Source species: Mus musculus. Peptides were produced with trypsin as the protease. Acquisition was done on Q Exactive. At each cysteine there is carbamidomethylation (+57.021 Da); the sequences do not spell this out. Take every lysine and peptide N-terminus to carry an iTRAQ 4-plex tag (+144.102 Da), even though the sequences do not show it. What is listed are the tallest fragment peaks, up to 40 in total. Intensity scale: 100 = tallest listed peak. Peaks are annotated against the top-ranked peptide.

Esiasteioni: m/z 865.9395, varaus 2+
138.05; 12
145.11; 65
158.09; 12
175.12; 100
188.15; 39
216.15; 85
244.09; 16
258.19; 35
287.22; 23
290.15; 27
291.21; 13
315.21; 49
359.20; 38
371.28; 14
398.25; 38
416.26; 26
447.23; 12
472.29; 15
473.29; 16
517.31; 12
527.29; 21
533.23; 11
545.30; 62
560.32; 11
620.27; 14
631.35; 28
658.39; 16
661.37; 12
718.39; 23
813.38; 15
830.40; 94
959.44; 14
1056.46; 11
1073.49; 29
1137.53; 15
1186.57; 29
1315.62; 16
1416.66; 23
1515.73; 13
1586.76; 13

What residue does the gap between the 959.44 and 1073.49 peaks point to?
Measured gap 114.05 versus residue mass 114.04: a match to asparagine (N).

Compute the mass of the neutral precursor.
Take the m/z, subtract 1.00728, multiply what remains by 2, and you get 1729.864 Da.

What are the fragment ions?
175.12 → y1 +R
290.15 → y2 +D
533.23 → y4 +NE
620.27 → y5 +S
830.40 → y7 +PL
959.44 → y8 +E
1073.49 → y9 +N
1186.57 → y10 +L
1315.62 → y11 +E
1416.66 → y12 +T
1515.73 → y13 +V
216.15 → b1 +A
315.21 → b2 +V
416.26 → b3 +T
545.30 → b4 +E
658.39 → b5 +L
158.09 → y1-NH3
813.38 → y7-NH3
1056.46 → y9-NH3
398.25 → b3-H2O
527.29 → b4-H2O
188.15 → a1
287.22 → a2
517.31 → a4
244.09 → internal-NE
145.11 → whole tag

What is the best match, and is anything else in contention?
1. AVTELNEPLSNEDR (0.99)